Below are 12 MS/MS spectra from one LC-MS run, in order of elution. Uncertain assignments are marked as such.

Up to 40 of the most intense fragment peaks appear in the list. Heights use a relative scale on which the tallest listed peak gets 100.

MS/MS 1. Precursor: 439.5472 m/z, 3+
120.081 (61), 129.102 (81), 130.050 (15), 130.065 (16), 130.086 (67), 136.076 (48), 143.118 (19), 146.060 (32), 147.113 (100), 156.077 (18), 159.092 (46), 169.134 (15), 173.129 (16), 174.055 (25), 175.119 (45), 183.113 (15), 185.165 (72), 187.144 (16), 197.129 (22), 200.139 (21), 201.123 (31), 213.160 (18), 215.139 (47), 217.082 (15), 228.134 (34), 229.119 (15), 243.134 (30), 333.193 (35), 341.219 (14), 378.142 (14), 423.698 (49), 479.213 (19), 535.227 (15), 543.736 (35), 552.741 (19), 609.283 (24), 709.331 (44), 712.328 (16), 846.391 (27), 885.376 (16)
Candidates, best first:
1. VLEEHGEW(kyn)WK - 0.85
Modifications: oxidation to kynurenine on W8
Theoretical neutral mass: 1315.6197 Da
Matched intensity: 56%
Neutral mass: 1315.620 Da
Fragment matches: {"129.102": "y(1)-H2O", "130.086": "y(1)-NH3", "147.113": "y(1)", "159.092": "imm(W)", "185.165": "a(2)", "213.160": "b(2)", "215.139": "internal-LE-CO", "243.134": "internal-LE", "333.193": "y(2)", "423.698": "y(6)^2", "479.213": "y(7)-H2O^2", "543.736": "y(8)-H2O^2", "552.741": "y(8)^2", "609.283": "y(9)^2", "709.331": "y(5)", "846.391": "y(6)"}

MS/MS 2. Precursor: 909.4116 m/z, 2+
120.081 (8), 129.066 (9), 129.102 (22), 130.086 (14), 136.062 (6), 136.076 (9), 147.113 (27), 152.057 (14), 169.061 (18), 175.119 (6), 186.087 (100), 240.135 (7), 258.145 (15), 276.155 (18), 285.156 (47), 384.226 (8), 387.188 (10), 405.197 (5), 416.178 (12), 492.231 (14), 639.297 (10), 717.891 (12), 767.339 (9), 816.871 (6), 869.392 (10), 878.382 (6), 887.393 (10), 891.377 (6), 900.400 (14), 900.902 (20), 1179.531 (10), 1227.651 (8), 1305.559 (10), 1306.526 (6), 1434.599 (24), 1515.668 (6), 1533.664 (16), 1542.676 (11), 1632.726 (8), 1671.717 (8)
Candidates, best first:
1. GQVVENNSVTEFSEEK plus a sodium ion in place of a proton (+21.982 Da), site not determined - 0.90
Neutral mass: 1816.809 Da
Fragment matches: {"120.081": "imm(F)", "129.102": "y(1)-H2O", "130.086": "y(1)-NH3", "147.113": "y(1)", "169.061": "b(2)-NH3", "186.087": "b(2)", "258.145": "y(2)-H2O", "276.155": "y(2)", "285.156": "b(3)", "384.226": "b(4)", "387.188": "y(3)-H2O", "405.197": "y(3)", "492.231": "y(4)", "639.297": "y(5)", "767.339": "y(13)^2", "816.871": "y(14)^2", "891.377": "y(7)", "900.400": "precursor-H2O^2", "900.902": "precursor-NH3^2", "1179.531": "b(11)", "1305.559": "y(11)", "1434.599": "y(12)", "1515.668": "y(13)-H2O", "1533.664": "y(13)", "1542.676": "b(14)", "1632.726": "y(14)", "1671.717": "b(15)"}

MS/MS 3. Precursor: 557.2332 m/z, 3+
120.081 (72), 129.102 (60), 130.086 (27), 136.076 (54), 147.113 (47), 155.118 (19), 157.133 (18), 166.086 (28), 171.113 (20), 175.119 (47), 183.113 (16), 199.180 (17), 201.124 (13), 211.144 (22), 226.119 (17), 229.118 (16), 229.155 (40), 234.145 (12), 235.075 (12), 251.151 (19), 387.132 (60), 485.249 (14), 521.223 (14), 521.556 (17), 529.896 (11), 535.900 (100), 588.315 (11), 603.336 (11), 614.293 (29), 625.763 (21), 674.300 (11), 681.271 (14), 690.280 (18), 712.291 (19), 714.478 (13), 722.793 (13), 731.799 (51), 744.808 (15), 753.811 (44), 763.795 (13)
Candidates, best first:
1. VM(ox)EGTVAAQDEFYR + a calcium ion in place of two protons (+37.947 Da) (site open) - 0.35
Neutral mass: 1668.678 Da
Fragment matches: {"120.081": "imm(F)", "136.076": "imm(Y)", "175.119": "y(1)", "183.113": "b(2)-CH4SO", "485.249": "y(3)", "535.900": "precursor-CH4SO^3", "614.293": "y(4)", "712.291": "y(12)^2"}

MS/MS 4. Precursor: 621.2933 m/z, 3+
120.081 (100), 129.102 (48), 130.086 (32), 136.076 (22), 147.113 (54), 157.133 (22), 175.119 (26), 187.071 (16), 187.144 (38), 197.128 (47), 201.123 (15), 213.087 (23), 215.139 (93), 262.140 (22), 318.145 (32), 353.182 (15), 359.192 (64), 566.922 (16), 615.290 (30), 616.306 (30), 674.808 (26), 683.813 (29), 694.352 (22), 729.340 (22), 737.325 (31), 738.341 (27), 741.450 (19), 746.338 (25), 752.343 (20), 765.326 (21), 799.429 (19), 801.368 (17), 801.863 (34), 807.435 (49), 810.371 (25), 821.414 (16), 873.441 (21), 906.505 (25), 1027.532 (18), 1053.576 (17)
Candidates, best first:
1. ELQELVQYPVEHPDK, carrying a calcium ion in place of two protons (+37.947 Da) at an undetermined site - 0.40
Neutral mass: 1860.858 Da
Fragment matches: {"129.102": "y(1)-H2O", "130.086": "y(1)-NH3", "136.076": "imm(Y)", "147.113": "y(1)", "197.128": "internal-PV", "213.087": "internal-PD", "215.139": "a(2)", "262.140": "y(2)", "353.182": "b(3)-H2O", "359.192": "y(3)", "615.290": "precursor-H2O^3", "746.338": "y(12)^2", "752.343": "b(12)^2", "801.368": "y(13)-H2O^2", "801.863": "y(13)-NH3^2", "810.371": "y(13)^2", "821.414": "y(7)"}

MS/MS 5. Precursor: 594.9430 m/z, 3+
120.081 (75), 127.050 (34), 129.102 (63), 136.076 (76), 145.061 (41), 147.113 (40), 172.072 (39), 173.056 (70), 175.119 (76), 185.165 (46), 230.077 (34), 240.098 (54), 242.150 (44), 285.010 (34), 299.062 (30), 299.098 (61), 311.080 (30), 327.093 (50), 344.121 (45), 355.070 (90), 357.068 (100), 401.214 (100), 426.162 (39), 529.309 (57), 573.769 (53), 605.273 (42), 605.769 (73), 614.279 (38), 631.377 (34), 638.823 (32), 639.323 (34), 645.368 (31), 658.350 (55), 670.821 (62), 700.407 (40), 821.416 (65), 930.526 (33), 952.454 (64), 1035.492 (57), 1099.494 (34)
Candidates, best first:
1. N(deam)GGNVLQM(ox)MYEKPER - 0.95
Modifications: deamidation on N1 and oxidation on M8
Theoretical neutral mass: 1781.8077 Da
Matched intensity: 59%
Neutral mass: 1781.807 Da
Fragment matches: {"136.076": "imm(Y)", "145.061": "a(2)", "172.072": "internal-GN", "173.056": "b(2)", "175.119": "y(1)", "230.077": "b(3)", "242.150": "internal-LQ", "327.093": "b(4)-NH3", "344.121": "b(4)", "401.214": "y(3)", "426.162": "b(5)-NH3", "529.309": "y(4)", "605.273": "y(9)-H2O^2", "605.769": "y(9)-NH3^2", "614.279": "y(9)^2", "638.823": "y(10)-CH4SO^2", "639.323": "y(10)-CH4SO^2 isotope", "658.350": "y(5)", "670.821": "y(10)^2", "821.416": "y(6)", "952.454": "y(7)", "1035.492": "y(8)-CH4SO", "1099.494": "y(8)"}

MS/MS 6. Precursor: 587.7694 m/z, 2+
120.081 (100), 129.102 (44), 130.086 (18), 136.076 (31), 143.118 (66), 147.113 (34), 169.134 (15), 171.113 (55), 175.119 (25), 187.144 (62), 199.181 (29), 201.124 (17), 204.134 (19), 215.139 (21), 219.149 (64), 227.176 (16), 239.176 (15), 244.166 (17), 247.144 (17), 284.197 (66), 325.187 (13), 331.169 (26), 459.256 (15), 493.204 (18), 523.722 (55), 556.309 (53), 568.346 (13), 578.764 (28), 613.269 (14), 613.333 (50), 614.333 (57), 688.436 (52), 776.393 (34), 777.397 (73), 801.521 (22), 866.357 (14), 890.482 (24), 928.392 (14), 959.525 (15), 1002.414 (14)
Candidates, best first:
1. FVTDIDELGK plus a calcium ion in place of two protons (+37.947 Da), site not determined - 0.40
Neutral mass: 1173.524 Da
Fragment matches: {"120.081": "imm(F)", "129.102": "y(1)-H2O", "130.086": "y(1)-NH3", "147.113": "y(1)", "204.134": "y(2)", "219.149": "a(2)", "247.144": "b(2)", "578.764": "precursor-H2O^2", "928.392": "y(8)"}

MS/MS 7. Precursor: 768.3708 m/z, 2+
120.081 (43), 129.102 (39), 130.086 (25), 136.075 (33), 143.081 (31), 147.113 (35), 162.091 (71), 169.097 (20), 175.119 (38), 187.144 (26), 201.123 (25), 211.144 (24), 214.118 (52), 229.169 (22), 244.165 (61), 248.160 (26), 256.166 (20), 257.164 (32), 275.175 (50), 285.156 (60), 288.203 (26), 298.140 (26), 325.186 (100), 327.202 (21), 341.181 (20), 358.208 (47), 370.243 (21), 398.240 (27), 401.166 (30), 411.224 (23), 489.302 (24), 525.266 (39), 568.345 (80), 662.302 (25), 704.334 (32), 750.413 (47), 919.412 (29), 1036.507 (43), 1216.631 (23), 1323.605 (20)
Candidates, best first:
1. (+26)-TTDGVYEGVAIGGDR - 0.35
Neutral mass: 1534.727 Da
Fragment matches: {"136.075": "imm(Y)", "175.119": "y(1)", "201.123": "a(2)", "401.166": "b(4)", "1036.507": "y(10)"}

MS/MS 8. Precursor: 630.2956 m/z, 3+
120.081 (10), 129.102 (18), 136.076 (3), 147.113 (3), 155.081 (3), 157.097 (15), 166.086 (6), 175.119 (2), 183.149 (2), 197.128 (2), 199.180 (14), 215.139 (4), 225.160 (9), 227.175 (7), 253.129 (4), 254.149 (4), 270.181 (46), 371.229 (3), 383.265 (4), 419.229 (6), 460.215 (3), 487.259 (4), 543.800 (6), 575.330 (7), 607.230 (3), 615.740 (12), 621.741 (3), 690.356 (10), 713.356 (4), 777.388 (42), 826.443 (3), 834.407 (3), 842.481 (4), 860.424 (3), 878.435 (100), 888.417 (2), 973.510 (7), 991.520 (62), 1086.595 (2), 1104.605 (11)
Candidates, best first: no reliable match
Neutral mass: 1887.865 Da

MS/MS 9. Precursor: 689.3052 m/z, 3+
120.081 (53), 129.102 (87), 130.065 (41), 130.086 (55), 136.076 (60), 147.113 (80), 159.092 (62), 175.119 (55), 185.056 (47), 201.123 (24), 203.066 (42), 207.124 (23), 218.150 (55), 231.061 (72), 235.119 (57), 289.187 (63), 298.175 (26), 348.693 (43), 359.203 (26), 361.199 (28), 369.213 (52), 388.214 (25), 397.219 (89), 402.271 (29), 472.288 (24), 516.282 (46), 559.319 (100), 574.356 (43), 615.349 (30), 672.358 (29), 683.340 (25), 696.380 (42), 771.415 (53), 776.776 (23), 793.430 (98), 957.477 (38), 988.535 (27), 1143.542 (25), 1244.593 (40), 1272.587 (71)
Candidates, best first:
1. DDANNDPQWSEEQLIAAK plus a sodium ion in place of a proton (+21.982 Da), site not determined - 0.40
Neutral mass: 2064.894 Da
Fragment matches: {"129.102": "y(1)-H2O", "130.086": "y(1)-NH3", "147.113": "y(1)", "159.092": "imm(W)", "201.123": "y(2)-NH3", "203.066": "a(2)", "218.150": "y(2)", "231.061": "b(2)", "289.187": "y(3)", "402.271": "y(4)", "988.535": "y(9)"}

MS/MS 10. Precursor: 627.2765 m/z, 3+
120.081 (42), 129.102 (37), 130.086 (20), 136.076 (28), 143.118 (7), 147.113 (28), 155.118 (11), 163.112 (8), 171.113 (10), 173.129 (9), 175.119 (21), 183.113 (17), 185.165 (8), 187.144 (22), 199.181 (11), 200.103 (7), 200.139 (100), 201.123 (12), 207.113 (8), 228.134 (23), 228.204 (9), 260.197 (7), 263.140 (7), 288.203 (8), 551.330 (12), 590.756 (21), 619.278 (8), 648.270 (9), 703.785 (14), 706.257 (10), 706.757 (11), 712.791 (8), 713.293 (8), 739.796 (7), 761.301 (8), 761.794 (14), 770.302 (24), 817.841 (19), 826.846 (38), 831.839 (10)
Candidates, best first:
1. NLIDEDGNNQWPEGLK with a calcium ion in place of two protons (+37.947 Da) (unlocalised) - 0.40
Neutral mass: 1878.808 Da
Fragment matches: {"129.102": "y(1)-H2O", "130.086": "y(1)-NH3", "143.118": "internal-GL-CO", "147.113": "y(1)", "171.113": "internal-GL", "200.139": "a(2)", "228.134": "b(2)", "260.197": "y(2)", "590.756": "y(10)^2", "648.270": "y(11)^2", "703.785": "y(12)-H2O^2", "712.791": "y(12)^2", "713.293": "y(12)^2 isotope", "761.301": "y(13)-H2O^2", "761.794": "y(13)-NH3^2", "770.302": "y(13)^2", "817.841": "y(14)-H2O^2", "826.846": "y(14)^2"}

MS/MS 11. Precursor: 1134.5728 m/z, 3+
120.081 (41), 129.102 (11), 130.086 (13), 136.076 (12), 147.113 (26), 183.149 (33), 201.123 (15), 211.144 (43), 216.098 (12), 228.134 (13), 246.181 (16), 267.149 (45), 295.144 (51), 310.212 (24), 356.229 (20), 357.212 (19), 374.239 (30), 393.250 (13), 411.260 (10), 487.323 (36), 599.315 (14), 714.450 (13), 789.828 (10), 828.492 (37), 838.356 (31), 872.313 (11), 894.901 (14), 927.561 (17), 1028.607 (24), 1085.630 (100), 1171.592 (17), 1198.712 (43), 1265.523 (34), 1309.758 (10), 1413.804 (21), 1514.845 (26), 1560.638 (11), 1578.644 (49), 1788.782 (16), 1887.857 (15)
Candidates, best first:
1. FFVDGQW(diox)THDPSEPIVTSQLGTVNNIIQVK - 0.80
Neutral mass: 3400.697 Da
Fragment matches: {"120.081": "imm(F)", "129.102": "y(1)-H2O", "130.086": "y(1)-NH3", "147.113": "y(1)", "183.149": "internal-PI-CO", "201.123": "internal-VT", "211.144": "internal-PI", "216.098": "internal-SQ", "228.134": "internal-NI", "246.181": "y(2)", "267.149": "a(2)", "295.144": "b(2)", "310.212": "internal-PIV", "356.229": "y(3)-H2O", "357.212": "y(3)-NH3", "374.239": "y(3)", "411.260": "internal-PIVT", "487.323": "y(4)", "714.450": "y(6)", "789.828": "b(13)^2", "828.492": "y(7)", "838.356": "b(14)^2", "894.901": "b(15)^2", "927.561": "y(8)", "1028.607": "y(9)", "1085.630": "y(10)", "1198.712": "y(11)", "1265.523": "b(10)", "1413.804": "y(13)", "1514.845": "y(14)", "1560.638": "b(13)-H2O", "1578.644": "b(13)", "1788.782": "b(15)", "1887.857": "b(16)"}

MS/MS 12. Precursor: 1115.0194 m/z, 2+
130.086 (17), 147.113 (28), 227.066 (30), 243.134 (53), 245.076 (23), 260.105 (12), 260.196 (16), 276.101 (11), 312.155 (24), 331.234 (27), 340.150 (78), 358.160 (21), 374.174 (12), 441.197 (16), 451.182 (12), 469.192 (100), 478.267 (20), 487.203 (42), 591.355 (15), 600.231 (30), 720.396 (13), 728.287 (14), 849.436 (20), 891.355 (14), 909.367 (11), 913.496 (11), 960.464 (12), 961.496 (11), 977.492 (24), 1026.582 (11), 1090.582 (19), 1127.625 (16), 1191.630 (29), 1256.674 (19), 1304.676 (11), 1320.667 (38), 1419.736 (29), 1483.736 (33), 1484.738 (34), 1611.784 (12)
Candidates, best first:
1. (ac)-SDLEMQYETLQEELM(ox)ALK - 0.80
Neutral mass: 2228.024 Da
Fragment matches: {"130.086": "y(1)-NH3", "147.113": "y(1)", "227.066": "b(2)-H2O", "243.134": "internal-LE", "245.076": "b(2)", "260.105": "internal-MQ", "260.196": "y(2)", "331.234": "y(3)", "340.150": "b(3)-H2O", "358.160": "b(3)", "374.174": "internal-LEM", "469.192": "b(4)-H2O", "478.267": "y(4)", "487.203": "b(4)", "591.355": "y(5)", "600.231": "b(5)-H2O", "720.396": "y(6)", "728.287": "b(6)-H2O", "849.436": "y(7)", "891.355": "b(7)-H2O", "909.367": "b(7)", "913.496": "y(8)-CH4SO", "960.464": "y(8)-NH3", "977.492": "y(8)", "1026.582": "y(9)-CH4SO", "1090.582": "y(9)", "1127.625": "y(10)-CH4SO", "1191.630": "y(10)", "1256.674": "y(11)-CH4SO", "1320.667": "y(11)", "1419.736": "y(12)-CH4SO", "1483.736": "y(12)", "1484.738": "y(12) isotope", "1611.784": "y(13)"}

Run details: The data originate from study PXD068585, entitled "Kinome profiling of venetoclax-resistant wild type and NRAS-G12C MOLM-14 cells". This one is from Homo sapiens. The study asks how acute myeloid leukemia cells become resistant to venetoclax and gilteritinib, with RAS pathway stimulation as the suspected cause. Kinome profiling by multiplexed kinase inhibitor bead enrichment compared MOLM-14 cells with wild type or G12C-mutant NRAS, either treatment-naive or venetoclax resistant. Cell lysates (1 mg protein) enriched on multiplexed kinase inhibitor beads, eluted, reduced/alkylated, trypsin digested, C18 desalted; 120-min C18 nanoLC gradient, Orbitrap DDA (HCD, 20 dependent scans). Conditions of this sample: strain: MOLM-14; material: cells; genotype: NRAS G12C; extract: multiplexed kinase inhibitor bead enrichment. enzyme=trypsin. Data were collected with HCD fragmentation on Q Exactive HF.